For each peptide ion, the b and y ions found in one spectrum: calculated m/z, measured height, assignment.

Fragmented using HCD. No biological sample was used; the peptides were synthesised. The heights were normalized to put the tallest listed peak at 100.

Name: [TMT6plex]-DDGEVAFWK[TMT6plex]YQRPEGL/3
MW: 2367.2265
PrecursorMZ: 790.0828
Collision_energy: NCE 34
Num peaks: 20
345.197 57 b1
415.219 43 y4
460.224 100 b2
517.246 14 b3
571.320 14 y5
610.353 14 y8^2
646.288 71 b4
703.393 14 y9^2
745.357 57 b5
753.903 71 b9^2
776.927 29 y10^2
812.446 14 y11^2
816.394 71 b6
835.435 14 b10^2
861.980 14 y12^2
862.442 43 y7
899.464 43 b11^2
955.012 71 y14^2
963.462 29 b7
1012.526 29 y15^2

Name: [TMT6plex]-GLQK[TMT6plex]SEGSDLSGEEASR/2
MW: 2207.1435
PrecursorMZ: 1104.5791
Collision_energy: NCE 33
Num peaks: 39
175.119 27 y1
262.151 6 y2
287.192 13 b1
333.188 25 y3
400.276 12 b2
462.231 22 y4
528.334 17 b3
591.273 3 y5
648.295 10 y6
680.877 25 b9^2
735.327 11 y7
737.419 5 b10^2
780.935 6 b11^2
809.446 3 b12^2
840.916 8 y14^2
848.411 100 y8
873.967 12 b13^2
885.592 17 b4
904.945 6 y15^2
938.489 19 b14^2
961.487 8 y16^2
963.438 5 y9
972.624 7 b5
974.007 9 b15^2
1017.523 13 b16^2
1050.470 4 y10
1101.667 19 b6
1107.491 36 y11
1158.688 4 b7
1236.534 8 y12
1245.720 4 b8
1323.566 19 y13
1360.747 52 b9
1473.831 5 b10
1560.863 3 b11
1680.824 6 y14
1746.927 6 b13
1808.882 2 y15
1875.970 5 b14

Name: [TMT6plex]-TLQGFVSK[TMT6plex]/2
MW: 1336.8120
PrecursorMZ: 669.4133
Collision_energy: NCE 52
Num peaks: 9
331.218 100 b1
376.276 17 y1
444.302 30 b2
463.308 22 y2
562.376 6 y3
572.361 23 b3
629.382 18 b4
766.466 3 y5
776.450 3 b5

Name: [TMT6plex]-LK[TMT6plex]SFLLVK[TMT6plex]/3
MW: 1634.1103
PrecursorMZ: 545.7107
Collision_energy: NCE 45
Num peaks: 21
343.254 35 b1
350.760 18 b2^2
351.260 6 y4^2
376.276 100 y1
394.276 48 b3^2
467.810 98 b4^2
468.310 43 y6^2
475.344 71 y2
524.352 78 b5^2
580.894 25 b6^2
588.428 58 y3
630.428 10 b7^2
646.939 8 y7^2
700.512 11 b2
701.512 29 y4
787.544 13 b3
848.581 12 y5
934.613 23 b4
935.613 30 y6
1047.697 19 b5
1160.781 6 b6